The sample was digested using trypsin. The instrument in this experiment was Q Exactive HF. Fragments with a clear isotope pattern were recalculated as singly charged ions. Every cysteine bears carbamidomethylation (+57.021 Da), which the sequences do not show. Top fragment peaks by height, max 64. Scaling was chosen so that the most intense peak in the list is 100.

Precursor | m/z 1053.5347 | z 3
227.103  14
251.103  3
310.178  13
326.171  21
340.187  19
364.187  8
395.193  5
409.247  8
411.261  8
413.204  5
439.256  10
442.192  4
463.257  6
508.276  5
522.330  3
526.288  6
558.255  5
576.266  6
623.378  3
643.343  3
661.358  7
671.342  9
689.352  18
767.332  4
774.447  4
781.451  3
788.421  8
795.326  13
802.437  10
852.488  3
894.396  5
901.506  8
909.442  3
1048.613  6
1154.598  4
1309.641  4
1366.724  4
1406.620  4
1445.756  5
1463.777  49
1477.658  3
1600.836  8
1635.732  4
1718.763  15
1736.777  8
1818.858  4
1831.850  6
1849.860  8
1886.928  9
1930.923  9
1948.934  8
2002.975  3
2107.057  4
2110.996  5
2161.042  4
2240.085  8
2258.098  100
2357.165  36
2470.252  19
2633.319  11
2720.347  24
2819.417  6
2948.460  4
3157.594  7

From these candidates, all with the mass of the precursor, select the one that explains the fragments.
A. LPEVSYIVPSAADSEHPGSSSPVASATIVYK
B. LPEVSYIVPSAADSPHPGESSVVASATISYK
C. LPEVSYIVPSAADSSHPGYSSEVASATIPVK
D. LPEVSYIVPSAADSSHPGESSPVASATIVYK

Option: A; peptide: LPEVSYIVPSAADSEHPGSSSPVASATIVYK.

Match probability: 0.99
Fragment assignments: 2258.10 [y23+] | 1463.78 [y15+] | 2357.17 [y24+] | 2720.35 [y27+] | 326.17 [int(PEV)] | 2470.25 [y25+] | 340.19 [b3+] | 689.35 [b6+] | 227.10 [int(PE)] | 310.18 [y2+] | 2633.32 [y26+] | 439.26 [b4+] | 802.44 [b7+] | 671.34 [b6-H2O+] | 901.51 [b8+] | 1600.84 [y16+] | 2240.09 [y23-H2O+] | 411.26 [a4+] | 409.25 [y3+] | 364.19 [int(SYI)] | 661.36 [a6+] | 526.29 [b5+] | 576.27 [int(PEVSY)] | 463.26 [int(VSYI)] | 2819.42 [y28+] | 1048.61 [y10+] | 2111.00 [b21+] | 413.20 [int(PEVS)] | 1445.76 [y15-H2O+] | 508.28 [b5-H2O+] | 1366.72 [y14+] | 442.19 [int(PSAAD)] | 2161.04 [y22+] | 2948.46 [y29+] | 2002.98 [y20+] | 623.38 [y5+] | 781.45 [y7+] | 522.33 [y4+] | 852.49 [y8+] | 251.10 [int(SY)]